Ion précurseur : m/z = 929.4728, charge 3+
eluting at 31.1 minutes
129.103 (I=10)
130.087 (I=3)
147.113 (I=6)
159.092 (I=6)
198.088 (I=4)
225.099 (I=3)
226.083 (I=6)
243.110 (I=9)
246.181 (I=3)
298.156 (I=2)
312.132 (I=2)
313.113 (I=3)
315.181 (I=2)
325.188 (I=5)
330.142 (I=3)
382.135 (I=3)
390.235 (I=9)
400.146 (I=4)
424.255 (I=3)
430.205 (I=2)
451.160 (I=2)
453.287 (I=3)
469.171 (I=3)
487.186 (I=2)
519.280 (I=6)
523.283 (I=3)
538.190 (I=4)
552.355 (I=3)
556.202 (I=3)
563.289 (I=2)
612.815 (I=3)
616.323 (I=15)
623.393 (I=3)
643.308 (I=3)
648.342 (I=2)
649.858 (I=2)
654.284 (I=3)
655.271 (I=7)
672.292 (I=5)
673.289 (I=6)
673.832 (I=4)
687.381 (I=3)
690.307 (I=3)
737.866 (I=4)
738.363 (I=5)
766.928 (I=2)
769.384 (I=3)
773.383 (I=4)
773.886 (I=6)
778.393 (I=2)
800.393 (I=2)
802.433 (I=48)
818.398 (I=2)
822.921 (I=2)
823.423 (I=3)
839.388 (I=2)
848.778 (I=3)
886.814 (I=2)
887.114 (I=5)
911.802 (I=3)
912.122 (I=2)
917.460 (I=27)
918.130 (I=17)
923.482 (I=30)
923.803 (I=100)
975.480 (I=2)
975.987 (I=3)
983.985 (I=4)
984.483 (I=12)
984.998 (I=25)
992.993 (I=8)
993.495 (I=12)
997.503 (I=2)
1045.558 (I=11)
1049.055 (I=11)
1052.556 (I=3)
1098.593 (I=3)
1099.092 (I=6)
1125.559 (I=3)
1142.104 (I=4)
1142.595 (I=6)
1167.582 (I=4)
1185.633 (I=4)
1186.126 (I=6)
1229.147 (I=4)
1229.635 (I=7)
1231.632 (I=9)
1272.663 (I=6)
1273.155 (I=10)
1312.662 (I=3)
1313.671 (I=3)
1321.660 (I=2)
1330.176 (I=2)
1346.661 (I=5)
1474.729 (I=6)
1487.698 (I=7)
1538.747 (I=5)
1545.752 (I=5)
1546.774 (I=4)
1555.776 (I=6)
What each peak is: y1 +K (147.113), y2 +V (246.181), y4 +GS (390.235), y5 +E (519.280), y8 +PSV (802.433), y9 +D (917.460), y10 +K (1045.558), y10 2+ (523.283), y11 +W (1231.632), y11 2+ (616.323), y12 +D (1346.661), y12 2+ (673.832), y14 +GA (1474.729), y14 2+ (737.866), y15 +A (1545.752), y15 2+ (773.383), y16 2+ +V (822.921), y19 2+ +PVQ (984.998), y20 2+ +K (1049.055), y21 2+ +V (1098.593), y22 2+ +S (1142.104), y23 2+ +S (1185.633), y24 2+ +S (1229.147), y25 2+ +S (1272.663), y25 3+ (848.778), b2 +QN (243.110), b3 +S (330.142), b7 (690.307), b8 +K (818.398), b11 +PVQ (1142.595), b16 (1555.776), b16 2+ (778.393), b19 2+ +WKD (992.993), y1-H2O (129.103), y1-NH3 (130.087), b2-H2O (225.099), b2-NH3 (226.083), b3-H2O (312.132), b3-NH3 (313.113), b4-NH3 (400.146), b5-NH3 (487.186), b7-H2O (672.292), b7-NH3 (673.289), b8-H2O (800.393), b10-NH3 (997.503), b11-NH3 (1125.559), b11-NH3 2+ (563.289), b12-NH3 2+ (612.815), b13-NH3 2+ (648.342), b16-NH3 (1538.747), b16-H2O 2+ (769.384), b19-H2O 2+ (983.985), b19-NH3 2+ (984.483), parent-H2O 3+ (923.482), parent-NH3 3+ (923.803), internal WK (315.181), internal PVQ (325.188), internal PVQV (424.255), internal KPVQ (453.287), imm W (159.092), y14 2+ isotope (738.363), y15 2+ isotope (773.886), y16 2+ isotope (823.423), b19 2+ isotope (993.495), y21 2+ isotope (1099.092), y23 2+ isotope (1186.126), y25 2+ isotope (1273.155)
Peptide call: QNSSSSVKPVQVAGADWKDPSVEGSVK
Estimated confidence: 99%
Precursor mass error: +3.0 ppm | Bond coverage: 19 of 26 | Protein's organism: Homo sapiens | Observed mass: 2785.397 Da

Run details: The sample derives from Homo sapiens. Proteolysis was carried out with trypsin. Fragmented using HCD.